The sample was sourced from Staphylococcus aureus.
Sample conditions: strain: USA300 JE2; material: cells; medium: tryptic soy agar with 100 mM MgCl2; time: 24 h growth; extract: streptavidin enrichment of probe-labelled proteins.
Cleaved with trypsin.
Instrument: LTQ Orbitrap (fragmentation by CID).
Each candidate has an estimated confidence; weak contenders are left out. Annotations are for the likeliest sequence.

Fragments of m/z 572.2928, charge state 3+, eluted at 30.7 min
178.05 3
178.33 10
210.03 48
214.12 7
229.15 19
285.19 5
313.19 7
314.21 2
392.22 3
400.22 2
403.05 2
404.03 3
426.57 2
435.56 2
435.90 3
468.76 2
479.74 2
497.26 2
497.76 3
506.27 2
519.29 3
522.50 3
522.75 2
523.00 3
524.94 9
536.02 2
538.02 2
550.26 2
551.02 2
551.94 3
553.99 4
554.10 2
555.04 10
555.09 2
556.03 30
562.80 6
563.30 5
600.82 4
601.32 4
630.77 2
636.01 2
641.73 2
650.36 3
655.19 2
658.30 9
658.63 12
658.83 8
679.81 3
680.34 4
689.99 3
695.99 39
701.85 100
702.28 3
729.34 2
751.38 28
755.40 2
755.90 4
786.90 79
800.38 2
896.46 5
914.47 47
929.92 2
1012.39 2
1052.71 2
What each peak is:
214.12,b3
285.19,a4
313.19,b4
400.22,b5
468.76,y8++
519.29,y9++
524.94,y14+++
600.82,y10++
601.32,y10++ M+1
701.85,y12++
751.38,y13++
786.90,y14++
Sequences that fit:
1. AAAVSDYTPVDVLEHK: 90%
Theoretical neutral mass: 1713.8574 Da | Mass error: -0.5 ppm | Bonds covered: 7 of 15 | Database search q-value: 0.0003 | Precursor neutral mass: 1713.857 Da | Order taken from the database: P9-K16